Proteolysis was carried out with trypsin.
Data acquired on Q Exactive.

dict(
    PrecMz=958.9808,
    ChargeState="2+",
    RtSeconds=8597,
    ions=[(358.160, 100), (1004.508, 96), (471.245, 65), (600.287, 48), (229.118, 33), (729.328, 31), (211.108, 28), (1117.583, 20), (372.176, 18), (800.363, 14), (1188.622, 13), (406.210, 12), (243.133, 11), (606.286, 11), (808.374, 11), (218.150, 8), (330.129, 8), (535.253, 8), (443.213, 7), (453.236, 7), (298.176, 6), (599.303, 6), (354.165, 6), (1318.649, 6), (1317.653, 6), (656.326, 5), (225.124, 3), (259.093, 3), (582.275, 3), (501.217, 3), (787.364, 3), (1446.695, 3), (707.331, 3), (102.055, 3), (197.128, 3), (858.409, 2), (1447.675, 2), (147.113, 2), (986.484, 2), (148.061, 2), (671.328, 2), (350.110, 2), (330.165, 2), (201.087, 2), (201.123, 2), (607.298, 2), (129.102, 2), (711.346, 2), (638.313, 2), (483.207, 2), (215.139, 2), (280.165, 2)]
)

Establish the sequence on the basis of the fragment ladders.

The precursor sits at m/z 958.9808 with charge 2+, so the neutral mass is 1915.947 Da.

y series from the C-terminal end, starting value H2O + H+ (19.018):
y1 147.113: +128.095 = K
y2 218.150: +71.037 = A
y4 406.210: +188.060 = a gap, perhaps G + M, or S + T
y5 535.253: +129.043 = E
y6 606.286: +71.033 = A
y7 707.331: +101.045 = T
y8 808.374: +101.043 = T
y10 1004.508: +196.134 = a gap, perhaps P + V
y11 1117.583: +113.075 = L/I
y12 1188.622: +71.039 = A
y13 1317.653: +129.031 = E
y14 1446.695: +129.042 = E
MH+ minus the last y ion: 470.26 = a gap of unknown composition

Start at 1.007 (a proton) and follow the b series from the N-terminus:
b2 229.118: +228.111 = a gap, perhaps D + L/I, or E + V, or M + P
b3 358.160: +129.042 = E
b4 471.245: +113.085 = L/I
b5 600.287: +129.042 = E
b6 729.328: +129.041 = E
b7 800.363: +71.035 = A

Result: (228.111 Da)ELEEAL(196.134 Da)TTAE(188.060 Da)AK, incomplete where a mass is shown. L stands for leucine or isoleucine, which have the same mass.

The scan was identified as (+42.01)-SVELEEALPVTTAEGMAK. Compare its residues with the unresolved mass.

(+42.01)-SV weighs 228.111, for the gap of 228.111.
PV weighs 196.121, for the gap of 196.134.
GM weighs 188.062, for the gap of 188.060.
The whole peptide comes to 1915.945 Da, against 1915.947 measured.

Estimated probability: 99%
Interpreted peaks: 102.055 (a1), 129.102 (y1-H2O), 147.113 (y1), 197.128 (internal-PV), 201.087 (internal-EA), 201.123 (a2), 211.108 (b2-H2O), 215.139 (internal-EL-CO), 218.150 (y2), 225.124 (internal-EL-H2O), 229.118 (b2), 243.133 (internal-EL), 259.093 (internal-EE), 280.165 (internal-PVT-H2O), 298.176 (internal-PVT), 330.129 (internal-EEA), 330.165 (a3), 354.165 (internal-ELE-H2O), 358.160 (b3), 372.176 (internal-ELE), 406.210 (y4), 443.213 (internal-LEEA), 453.236 (b4-H2O), 471.245 (b4), 501.217 (internal-ELEE), 535.253 (y5), 582.275 (b5-H2O), 599.303 (internal-PVTTAE), 600.287 (b5), 606.286 (y6), 707.331 (y7), 729.328 (b6), 800.363 (b7), 808.374 (y8), 986.484 (y10-H2O), 1004.508 (y10), 1117.583 (y11), 1188.622 (y12), 1317.653 (y13), 1318.649 (y13 M+1), 1446.695 (y14)